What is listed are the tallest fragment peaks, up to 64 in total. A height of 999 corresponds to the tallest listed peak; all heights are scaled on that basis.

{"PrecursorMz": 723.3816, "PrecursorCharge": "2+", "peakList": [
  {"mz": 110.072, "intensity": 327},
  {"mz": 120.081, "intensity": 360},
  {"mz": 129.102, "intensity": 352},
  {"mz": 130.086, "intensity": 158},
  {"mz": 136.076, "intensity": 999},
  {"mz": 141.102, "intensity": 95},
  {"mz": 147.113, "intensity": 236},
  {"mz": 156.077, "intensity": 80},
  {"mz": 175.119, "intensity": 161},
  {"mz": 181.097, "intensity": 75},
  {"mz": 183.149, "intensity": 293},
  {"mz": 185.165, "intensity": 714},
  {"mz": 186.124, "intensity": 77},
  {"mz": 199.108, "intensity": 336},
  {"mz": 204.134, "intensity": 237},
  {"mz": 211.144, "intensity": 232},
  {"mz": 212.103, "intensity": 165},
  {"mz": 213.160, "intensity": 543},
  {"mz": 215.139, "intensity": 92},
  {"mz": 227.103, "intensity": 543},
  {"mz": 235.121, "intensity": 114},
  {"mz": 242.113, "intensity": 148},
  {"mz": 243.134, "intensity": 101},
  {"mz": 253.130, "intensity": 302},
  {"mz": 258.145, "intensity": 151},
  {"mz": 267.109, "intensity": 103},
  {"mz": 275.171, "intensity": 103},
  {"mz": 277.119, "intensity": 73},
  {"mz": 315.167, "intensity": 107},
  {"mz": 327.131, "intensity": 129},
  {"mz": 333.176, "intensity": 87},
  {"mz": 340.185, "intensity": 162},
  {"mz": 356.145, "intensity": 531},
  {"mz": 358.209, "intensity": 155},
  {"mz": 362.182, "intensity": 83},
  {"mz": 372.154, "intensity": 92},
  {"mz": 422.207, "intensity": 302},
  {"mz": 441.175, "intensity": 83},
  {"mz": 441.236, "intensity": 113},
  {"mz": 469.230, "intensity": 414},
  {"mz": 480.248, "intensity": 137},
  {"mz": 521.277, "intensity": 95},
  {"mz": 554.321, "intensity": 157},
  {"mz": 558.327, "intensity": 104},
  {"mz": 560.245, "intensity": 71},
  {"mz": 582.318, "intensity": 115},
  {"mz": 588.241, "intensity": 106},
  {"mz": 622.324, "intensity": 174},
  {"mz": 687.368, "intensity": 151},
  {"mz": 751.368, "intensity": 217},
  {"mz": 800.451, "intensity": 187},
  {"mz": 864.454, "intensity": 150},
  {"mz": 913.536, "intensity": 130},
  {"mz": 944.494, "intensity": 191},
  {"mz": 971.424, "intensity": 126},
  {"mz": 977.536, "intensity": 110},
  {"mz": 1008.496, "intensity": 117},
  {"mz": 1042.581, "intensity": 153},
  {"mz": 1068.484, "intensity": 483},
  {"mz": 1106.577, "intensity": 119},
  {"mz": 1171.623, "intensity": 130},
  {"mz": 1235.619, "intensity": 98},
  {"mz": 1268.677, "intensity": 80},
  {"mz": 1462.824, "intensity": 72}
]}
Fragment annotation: 147.113 y1 +K, 275.171 y2 +Q, 422.207 y3 +M[Oxidation], 521.277 y4 +V, 622.324 y5 +T, 751.368 y6 +E, 864.454 y7 +L, 977.536 y8 +L, 1106.577 y9 +E, 1235.619 y10 +E, 211.144 b2 +LP, 340.185 b3 +E, 469.230 b4 +E, 582.318 b5 +L, 129.102 y1-H2O, 130.086 y1-NH3, 258.145 y2-NH3, 358.209 y3-CH4SO, 558.327 y5-CH4SO, 687.368 y6-CH4SO, 800.451 y7-CH4SO, 913.536 y8-CH4SO, 1042.581 y9-CH4SO, 1171.623 y10-CH4SO, 1268.677 y11-CH4SO, 183.149 a2, 441.236 a4, 554.321 a5, 356.145 int. PEE
Top hit: LPEELLETVM[Oxidation]QK
Estimated probability: 99%
Elemental formula: C63H108N14O22S | Calculated monoisotopic mass: 1444.7483 Da | Mass error: +0.2 ppm | Share of listed intensity explained: 42% | Bond coverage: 10 of 11 | Neutral mass: 1444.749 Da

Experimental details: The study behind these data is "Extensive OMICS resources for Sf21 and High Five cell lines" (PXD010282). Organisms in this study: Spodoptera frugiperda and Trichoplusia ni. Conditions of this sample: strain: Sf21; material: cells; extract: tryptic peptides, high pH reversed-phase prefractionated; method: MaxQuant Andromeda peak list, HCD FTMS. Protein digestion was performed with trypsin. These are deconvoluted peaks, so an ion of higher charge, the precursor included, can appear at its 1+ m/z.